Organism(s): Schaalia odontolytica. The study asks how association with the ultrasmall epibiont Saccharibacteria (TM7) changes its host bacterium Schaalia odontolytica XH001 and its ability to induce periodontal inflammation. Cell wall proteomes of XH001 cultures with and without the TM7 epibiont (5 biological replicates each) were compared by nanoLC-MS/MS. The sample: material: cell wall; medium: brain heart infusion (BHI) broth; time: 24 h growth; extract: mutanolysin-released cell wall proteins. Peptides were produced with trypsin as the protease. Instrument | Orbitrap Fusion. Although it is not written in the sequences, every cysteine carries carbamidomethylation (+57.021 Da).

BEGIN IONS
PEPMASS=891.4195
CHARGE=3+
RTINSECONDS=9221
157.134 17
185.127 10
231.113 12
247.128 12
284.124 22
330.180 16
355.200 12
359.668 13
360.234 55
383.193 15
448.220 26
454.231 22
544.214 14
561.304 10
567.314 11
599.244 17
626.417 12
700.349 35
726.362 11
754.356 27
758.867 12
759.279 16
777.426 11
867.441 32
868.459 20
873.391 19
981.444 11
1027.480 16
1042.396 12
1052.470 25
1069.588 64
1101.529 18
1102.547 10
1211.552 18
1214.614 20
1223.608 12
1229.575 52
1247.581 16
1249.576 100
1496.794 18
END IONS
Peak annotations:
- 247.13: y2+ +ID
- 700.35: y7+
- 1101.53: b10+
- 1214.61: b11+ +I
- 231.11: b2-H2O+
- 330.18: b3-H2O+
- 873.39: b8-H2O+
Match: FTVPASQCPIICPDWEAPEGVAID
Probability correct: 0.60
Competing matches: something unlisted (0.40)
Observed mass: 2671.237 Da